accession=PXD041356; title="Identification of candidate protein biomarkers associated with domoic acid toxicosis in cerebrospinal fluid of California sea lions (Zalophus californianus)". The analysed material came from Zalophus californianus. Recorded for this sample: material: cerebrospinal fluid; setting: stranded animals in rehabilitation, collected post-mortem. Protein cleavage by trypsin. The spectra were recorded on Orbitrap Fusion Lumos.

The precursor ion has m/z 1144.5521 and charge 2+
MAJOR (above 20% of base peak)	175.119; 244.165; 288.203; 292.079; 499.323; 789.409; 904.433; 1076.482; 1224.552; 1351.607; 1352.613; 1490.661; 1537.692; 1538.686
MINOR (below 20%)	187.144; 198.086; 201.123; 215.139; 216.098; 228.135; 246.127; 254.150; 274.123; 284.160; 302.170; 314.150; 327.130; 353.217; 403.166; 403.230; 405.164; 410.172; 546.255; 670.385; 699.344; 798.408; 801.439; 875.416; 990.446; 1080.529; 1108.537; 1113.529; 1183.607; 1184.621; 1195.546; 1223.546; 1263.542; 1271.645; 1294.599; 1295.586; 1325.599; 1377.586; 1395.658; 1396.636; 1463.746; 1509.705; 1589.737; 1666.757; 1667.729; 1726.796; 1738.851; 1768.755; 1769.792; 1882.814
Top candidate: YGDILHVINASDDEWWQAR (0.90)
Mods: none
Elemental formula: C103H146N28O32
Error: +10.4 ppm
Matched peaks:
175.119: y(1)
875.416: y(6)
990.446: y(7)
1263.542: y(10)
1377.586: y(11)
1490.661: y(12)
1589.737: y(13)
1726.796: y(14)
699.344: b(6)
798.408: b(7)
1183.607: b(11)
1395.658: b(13)-H2O
1396.636: b(13)-NH3
Probable second peptide in the scan: MC[+57.0215]INTEWGAFGDDGSLEDIR (2+, m/z 1143.50): y(2) 288.203, b(2) 292.079, y(3) 403.230, b(3) 405.164, y(7) 789.409, y(8) 904.433, y(10) 1076.482, y(12) 1294.599, y(13) 1351.607, y(14) 1537.692